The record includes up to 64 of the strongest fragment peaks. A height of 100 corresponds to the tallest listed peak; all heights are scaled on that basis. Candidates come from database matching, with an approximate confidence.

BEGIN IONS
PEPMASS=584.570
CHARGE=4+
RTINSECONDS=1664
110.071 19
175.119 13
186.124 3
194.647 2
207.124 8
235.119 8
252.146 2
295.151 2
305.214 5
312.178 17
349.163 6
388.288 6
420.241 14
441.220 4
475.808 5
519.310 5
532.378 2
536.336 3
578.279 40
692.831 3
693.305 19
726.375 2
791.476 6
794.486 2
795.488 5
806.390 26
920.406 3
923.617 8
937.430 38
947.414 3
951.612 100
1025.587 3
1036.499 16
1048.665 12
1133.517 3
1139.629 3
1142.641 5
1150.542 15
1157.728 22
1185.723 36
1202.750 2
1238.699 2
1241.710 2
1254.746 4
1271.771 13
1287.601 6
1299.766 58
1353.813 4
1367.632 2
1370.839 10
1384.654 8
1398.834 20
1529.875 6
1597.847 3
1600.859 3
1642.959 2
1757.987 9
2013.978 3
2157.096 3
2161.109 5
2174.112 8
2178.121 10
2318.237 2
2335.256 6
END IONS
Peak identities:
110.071 imm H
175.119 y1
207.124 int PH-CO
235.119 int PH
295.151 y2-NH3
305.214 intact tag
312.178 y2
349.163 int PHN
420.241 b1
441.220 y3
519.310 b2
532.378 int VK[+304.2071]
578.279 y4
692.831 y11(2+)
693.305 y5
806.390 y6
920.406 y7-NH3
923.617 a3
937.430 y7
951.612 b3
1036.499 y8
1048.665 b4
1133.517 y9-NH3
1150.542 y9
1157.728 a5
1185.723 b5
1271.771 a6
1287.601 y10
1299.766 b6
1367.632 y11-NH3
1370.839 a7
1384.654 y11
1398.834 b7
1529.875 b8
1642.959 b9
1757.987 b10
2335.256 prec
Best hit: [+304.2071]-DVK[+304.2071]PHNVMIDHEHR
Reliability: 99%
Runners-up: none in contention
Modifications: a TMTpro tag on the N-terminus and a TMTpro tag on K3
Chemical formula: C89[13C]14H165N27[15N]4O28S
Calculated mass: 2334.2512 Da
Matched intensity: 85%
Residues whose order the peaks leave open: none

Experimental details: Species of origin: Rattus norvegicus. Sample details: material: hippocampus; time: aged (70 weeks old at start); tmt mix: ethanol gavage and water gavage rats; fraction: 1. The proteins had been digested by trypsin. What were the spectra measured on? Q Exactive HF.